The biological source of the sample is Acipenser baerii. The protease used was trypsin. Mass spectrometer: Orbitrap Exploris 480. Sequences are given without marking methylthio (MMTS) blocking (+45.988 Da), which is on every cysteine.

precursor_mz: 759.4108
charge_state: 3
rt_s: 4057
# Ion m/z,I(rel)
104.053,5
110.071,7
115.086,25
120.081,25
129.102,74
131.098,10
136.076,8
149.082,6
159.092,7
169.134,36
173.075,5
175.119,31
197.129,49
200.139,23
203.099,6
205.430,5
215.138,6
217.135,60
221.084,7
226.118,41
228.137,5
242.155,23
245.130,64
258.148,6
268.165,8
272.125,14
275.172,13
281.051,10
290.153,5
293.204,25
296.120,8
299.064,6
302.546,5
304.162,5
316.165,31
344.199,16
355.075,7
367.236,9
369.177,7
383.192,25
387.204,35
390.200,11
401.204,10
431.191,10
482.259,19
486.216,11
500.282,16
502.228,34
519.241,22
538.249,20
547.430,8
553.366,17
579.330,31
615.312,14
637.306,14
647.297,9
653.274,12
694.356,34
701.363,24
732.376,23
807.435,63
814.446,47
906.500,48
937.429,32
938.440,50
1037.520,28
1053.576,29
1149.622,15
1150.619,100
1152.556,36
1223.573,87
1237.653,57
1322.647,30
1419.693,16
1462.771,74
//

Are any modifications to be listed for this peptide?
No, there is none to report.

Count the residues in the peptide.
20 amino acid residues.

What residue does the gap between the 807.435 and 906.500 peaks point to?
The spacing comes out at 99.065. That corresponds to valine (V), residue mass 99.068.

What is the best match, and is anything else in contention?
AKDPFAALPQSPFVLDEFKR
Probability correct: 99%

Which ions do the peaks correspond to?
1150.619 [y_9] | 1462.771 [y_12] | 807.435 [y_6] | 217.135 [y_3-NH3++] | 1237.653 [y_10] | 906.500 [y_7] | 814.446 [b_8] | 387.204 [internal PFAA] | 694.356 [y_5] | 316.165 [internal PFA] | 175.119 [y_1] | 579.330 [y_4] | 1053.576 [y_8] | 120.081 [imm(F)] | 701.363 [b_7] | 200.139 [b_2] | 344.199 [internal PFV] | 431.191 [internal DPFA] | 149.082 [b_3-H2O++]
Apparently also in the isolation window: VPVADVSVVDLTCR/2 at m/z 759.89, with 197.129 [b_2] | 367.236 [b_4] | 482.259 [b_5] | 538.249 [y_4] | 653.274 [y_5] | 938.440 [y_8] | 1037.520 [y_9] | 1223.573 [y_11] | 1322.647 [y_12] | 1419.693 [y_13]